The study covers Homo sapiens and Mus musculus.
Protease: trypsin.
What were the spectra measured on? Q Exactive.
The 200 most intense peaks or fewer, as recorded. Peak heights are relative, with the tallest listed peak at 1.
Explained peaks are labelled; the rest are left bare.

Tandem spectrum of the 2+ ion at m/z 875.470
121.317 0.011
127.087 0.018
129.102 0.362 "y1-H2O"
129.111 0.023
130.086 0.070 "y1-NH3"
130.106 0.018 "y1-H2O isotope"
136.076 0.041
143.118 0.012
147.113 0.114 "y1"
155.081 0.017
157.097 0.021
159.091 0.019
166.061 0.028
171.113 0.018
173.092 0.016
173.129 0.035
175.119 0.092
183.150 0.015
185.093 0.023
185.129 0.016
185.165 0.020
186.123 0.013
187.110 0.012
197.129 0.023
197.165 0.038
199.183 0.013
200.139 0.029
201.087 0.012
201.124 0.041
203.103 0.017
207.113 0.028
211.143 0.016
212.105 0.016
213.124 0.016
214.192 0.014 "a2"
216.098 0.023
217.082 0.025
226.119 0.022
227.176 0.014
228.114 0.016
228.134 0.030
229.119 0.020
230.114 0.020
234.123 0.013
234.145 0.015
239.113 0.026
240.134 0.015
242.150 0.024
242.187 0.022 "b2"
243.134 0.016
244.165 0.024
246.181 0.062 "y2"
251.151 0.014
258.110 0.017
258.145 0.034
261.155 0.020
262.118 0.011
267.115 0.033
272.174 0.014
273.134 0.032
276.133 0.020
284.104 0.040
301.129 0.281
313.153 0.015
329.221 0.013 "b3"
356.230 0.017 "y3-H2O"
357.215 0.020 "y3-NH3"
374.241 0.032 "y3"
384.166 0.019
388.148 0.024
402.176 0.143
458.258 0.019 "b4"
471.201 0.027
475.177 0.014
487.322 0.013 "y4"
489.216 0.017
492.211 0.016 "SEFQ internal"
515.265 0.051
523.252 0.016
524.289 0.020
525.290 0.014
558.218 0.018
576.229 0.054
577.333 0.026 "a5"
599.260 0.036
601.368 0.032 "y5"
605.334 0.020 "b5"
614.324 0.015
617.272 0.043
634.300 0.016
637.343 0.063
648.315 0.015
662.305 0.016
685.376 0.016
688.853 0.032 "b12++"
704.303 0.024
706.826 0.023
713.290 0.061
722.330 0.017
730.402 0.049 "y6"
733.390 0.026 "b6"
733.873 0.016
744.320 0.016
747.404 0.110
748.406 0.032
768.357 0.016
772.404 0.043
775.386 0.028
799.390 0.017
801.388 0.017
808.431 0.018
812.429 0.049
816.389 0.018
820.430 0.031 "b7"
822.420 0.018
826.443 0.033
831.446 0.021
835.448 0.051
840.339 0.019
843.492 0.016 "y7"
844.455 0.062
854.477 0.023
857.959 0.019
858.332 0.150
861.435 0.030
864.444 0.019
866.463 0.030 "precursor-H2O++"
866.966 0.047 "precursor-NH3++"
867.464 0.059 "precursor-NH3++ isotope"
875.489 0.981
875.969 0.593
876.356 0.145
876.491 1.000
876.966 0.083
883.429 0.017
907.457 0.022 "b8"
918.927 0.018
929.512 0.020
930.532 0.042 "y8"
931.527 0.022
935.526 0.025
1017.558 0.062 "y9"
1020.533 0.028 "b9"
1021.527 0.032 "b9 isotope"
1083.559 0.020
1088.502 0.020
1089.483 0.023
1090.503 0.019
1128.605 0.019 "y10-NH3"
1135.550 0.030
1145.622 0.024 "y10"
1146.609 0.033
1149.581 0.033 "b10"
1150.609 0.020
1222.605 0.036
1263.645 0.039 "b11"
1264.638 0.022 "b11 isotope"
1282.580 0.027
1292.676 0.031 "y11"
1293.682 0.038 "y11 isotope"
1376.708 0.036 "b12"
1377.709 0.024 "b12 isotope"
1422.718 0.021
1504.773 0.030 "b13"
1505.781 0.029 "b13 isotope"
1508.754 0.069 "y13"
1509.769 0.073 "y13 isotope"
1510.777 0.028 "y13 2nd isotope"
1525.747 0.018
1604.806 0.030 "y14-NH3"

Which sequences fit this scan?
KISEFQSSIENLQVK
How sure: firm

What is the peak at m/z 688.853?
The m/z 688.853 peak is b12++, meaning the first 12 residues (KISEFQSSIENL), charge 2+.

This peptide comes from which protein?
Guanine nucleotide exchange factor VAV2 (VAV2, P52735, Homo sapiens), residues 385 to 399.

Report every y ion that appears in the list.
y1, y2, y3, y4, y5, y6, y7, y8, y9, y10, y11 and y13.

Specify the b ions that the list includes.
b2, b3, b4, b5, b6, b7, b8, b9, b10, b11, b12 and b13.